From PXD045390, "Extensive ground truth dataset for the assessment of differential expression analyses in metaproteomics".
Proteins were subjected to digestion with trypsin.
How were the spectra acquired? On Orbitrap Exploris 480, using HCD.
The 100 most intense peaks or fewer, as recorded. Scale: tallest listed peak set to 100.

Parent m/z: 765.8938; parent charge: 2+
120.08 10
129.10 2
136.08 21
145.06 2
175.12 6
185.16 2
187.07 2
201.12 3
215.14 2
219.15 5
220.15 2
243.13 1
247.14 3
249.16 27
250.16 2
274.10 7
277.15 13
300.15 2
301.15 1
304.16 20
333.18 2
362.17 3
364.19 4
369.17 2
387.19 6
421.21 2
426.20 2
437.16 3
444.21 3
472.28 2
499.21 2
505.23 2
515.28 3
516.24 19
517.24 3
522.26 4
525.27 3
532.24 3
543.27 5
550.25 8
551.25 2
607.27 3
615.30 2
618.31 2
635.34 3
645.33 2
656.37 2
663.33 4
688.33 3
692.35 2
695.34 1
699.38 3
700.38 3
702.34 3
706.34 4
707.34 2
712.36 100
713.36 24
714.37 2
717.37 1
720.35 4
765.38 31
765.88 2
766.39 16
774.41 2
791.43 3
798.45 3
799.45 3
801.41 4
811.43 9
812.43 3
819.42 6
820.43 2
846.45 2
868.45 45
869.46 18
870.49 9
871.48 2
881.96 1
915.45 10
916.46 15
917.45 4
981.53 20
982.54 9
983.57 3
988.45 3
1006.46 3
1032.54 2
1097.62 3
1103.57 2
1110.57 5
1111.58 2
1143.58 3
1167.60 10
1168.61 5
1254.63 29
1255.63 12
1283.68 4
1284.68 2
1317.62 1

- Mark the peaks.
  136.08 imm. Y, 145.06 int. SG, 175.12 y1, 187.07 int. GE, 201.12 int. LS, 215.14 int. EL-CO, 243.13 int. EL, 249.16 a2, 250.16 a2 13C, 274.10 int. SGE, 277.15 b2, 300.15 int. GEL, 304.16 y2, 364.19 b3, 387.19 int. LSGE, 421.21 b4, 499.21 y4-NH3, 516.24 y4, 517.24 y4 13C, 522.26 a5, 532.24 b5-H2O, 550.25 b5, 551.25 b5 13C, 615.30 y5, 635.34 a6, 645.33 b6-H2O, 663.33 b6, 702.34 b7-H2O, 712.36 y6, 713.36 y6 13C, 714.37 y6 13C2, 720.35 b7, 791.43 a8, 801.41 b8-H2O, 811.43 y7, 812.43 y7 13C, 819.42 b8, 820.43 b8 13C, 868.45 y8, 869.46 y8 13C, 981.53 y9, 982.54 y9 13C, 1110.57 y10, 1111.58 y10 13C, 1167.60 y11, 1168.61 y11 13C, 1254.63 y12, 1255.63 y12 13C

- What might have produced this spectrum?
  1. YLSGELGVPVPDER | high, 99%

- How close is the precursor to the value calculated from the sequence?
  Using the theoretical m/z of 765.8936, one obtains an error of +0.3 ppm.

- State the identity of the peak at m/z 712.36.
  The ion y6 accounts for m/z 712.36: the last 6 residues (PVPDER), charge 1+.